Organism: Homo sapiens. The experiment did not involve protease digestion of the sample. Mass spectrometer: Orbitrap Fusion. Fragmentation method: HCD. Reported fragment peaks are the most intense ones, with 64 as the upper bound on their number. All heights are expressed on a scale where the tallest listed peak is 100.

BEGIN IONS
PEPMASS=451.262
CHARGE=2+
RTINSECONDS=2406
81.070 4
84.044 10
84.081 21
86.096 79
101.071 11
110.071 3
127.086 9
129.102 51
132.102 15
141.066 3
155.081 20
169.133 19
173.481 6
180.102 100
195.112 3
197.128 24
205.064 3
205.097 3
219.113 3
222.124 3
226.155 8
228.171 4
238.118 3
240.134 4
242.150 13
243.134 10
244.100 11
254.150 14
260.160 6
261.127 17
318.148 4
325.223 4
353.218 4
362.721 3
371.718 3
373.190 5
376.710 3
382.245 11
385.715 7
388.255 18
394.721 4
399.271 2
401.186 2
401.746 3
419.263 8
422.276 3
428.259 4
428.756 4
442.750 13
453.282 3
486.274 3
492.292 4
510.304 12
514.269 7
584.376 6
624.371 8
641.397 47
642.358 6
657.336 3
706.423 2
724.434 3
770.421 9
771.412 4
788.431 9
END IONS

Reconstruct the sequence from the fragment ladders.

Neutral precursor mass: 900.509 Da, from m/z 451.262 at charge 2+.

y series (read from the C-terminus; start 19.018, water plus a proton):
y1 132.102: +113.084 = L/I
y2 260.160: +128.058 = Q
y3 388.255: +128.095 = K
y5 584.376: +196.121 = a gap that may be P + V (this step gives no order)
y6 641.397: +57.021 = G
y7 788.431: +147.034 = M(+15.99)
Step from the last y ion to MH+: 113.09 = L/I

For the b series, read from the N-terminus and start from a proton (1.007):
b2 261.127: +260.120 = a gap that may be L/I + M(+15.99), or P + Y (this step gives no order)
b3 318.148: +57.021 = G
b5 514.269: +196.121 = a gap that may be P + V (this step gives no order)
b6 642.358: +128.089 = K
b7 770.421: +128.063 = Q
The whole peptide (MH+ - H2O) lies 113.09 above the last b ion, matching L/I

Reading, N- to C-terminus: LM(ox)G[196.121 Da]KQL (unresolved stretches are given as masses). Any L could be I.

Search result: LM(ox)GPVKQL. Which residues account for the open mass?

PV accounts for the 196.121 gap (calc. 196.121).
Total: 900.510 Da calculated, 900.509 Da from the precursor.

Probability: 99%
Explained peaks: y1 = 132.102; y2 = 260.160; y3 = 388.255; y5 = 584.376; y6 = 641.397; y7 = 788.431; y7^2 = 394.721; b2 = 261.127; b3 = 318.148; b5 = 514.269; b6 = 642.358; b7 = 770.421; b7^2 = 385.715; y2-18 = 242.150; y2-17 = 243.134; y6-17 = 624.371; y7-64 = 724.434; y7-17 = 771.412; y7-64^2 = 362.721; b2-64 = 197.128; b3-64 = 254.150; b7-64 = 706.423; b7-18^2 = 376.710; a5 = 486.274; precursor-64^2 = 419.263; precursor-17^2 = 442.750; int(PVK) = 325.223; int(GPVK) = 382.245; int(M(ox)GPV) = 401.186; int(PVKQ) = 453.282; imm(Q-17) = 84.044; imm(K-17) = 84.081; imm(L/I) = 86.096; imm(Q) = 101.071